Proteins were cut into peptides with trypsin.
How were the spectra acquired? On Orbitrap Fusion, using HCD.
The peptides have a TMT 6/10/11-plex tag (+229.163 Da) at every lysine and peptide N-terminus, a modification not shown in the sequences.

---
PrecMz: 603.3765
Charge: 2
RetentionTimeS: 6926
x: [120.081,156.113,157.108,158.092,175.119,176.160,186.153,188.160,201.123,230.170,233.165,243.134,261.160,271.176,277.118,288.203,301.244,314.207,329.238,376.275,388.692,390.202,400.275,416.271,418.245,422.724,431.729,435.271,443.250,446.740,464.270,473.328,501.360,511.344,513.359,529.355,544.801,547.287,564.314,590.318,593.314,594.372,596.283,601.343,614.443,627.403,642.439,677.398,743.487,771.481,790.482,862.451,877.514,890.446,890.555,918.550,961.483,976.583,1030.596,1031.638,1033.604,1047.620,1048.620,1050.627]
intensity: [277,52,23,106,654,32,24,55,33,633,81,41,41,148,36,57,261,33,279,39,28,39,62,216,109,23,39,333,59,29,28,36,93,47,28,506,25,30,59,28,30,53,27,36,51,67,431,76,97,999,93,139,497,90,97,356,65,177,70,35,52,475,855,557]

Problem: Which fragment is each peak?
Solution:
m/z 175.119: y(1) +R
m/z 288.203: y(2) +L
m/z 435.271: y(3) +F
m/z 564.314: y(4) +E
m/z 677.398: y(5) +I
m/z 790.482: y(6) +L
m/z 877.514: y(7) +S
m/z 329.238: b(1) +V
m/z 416.271: b(2) +S
m/z 529.355: b(3) +L
m/z 642.439: b(4) +I
m/z 771.481: b(5) +E
m/z 918.550: b(6) +F
m/z 1031.638: b(7) +L
m/z 157.108: y(1)-H2O
m/z 158.092: y(1)-NH3
m/z 271.176: y(2)-NH3
m/z 418.245: y(3)-NH3
m/z 547.287: y(4)-NH3
m/z 511.344: b(3)-H2O
m/z 301.244: a(1)
m/z 501.360: a(3)
m/z 614.443: a(4)
m/z 743.487: a(5)
m/z 890.555: a(6)
m/z 594.372: precursor-H2O²⁺
m/z 201.123: int SL
m/z 233.165: int FL-CO
m/z 243.134: int IE
m/z 261.160: int FL
m/z 277.118: int EF
m/z 314.207: int SLI
m/z 390.202: int IEF
m/z 443.250: int SLIE
m/z 120.081: F immonium
m/z 230.170: intact tag

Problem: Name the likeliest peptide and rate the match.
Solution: VSLIEFLR, probability 0.99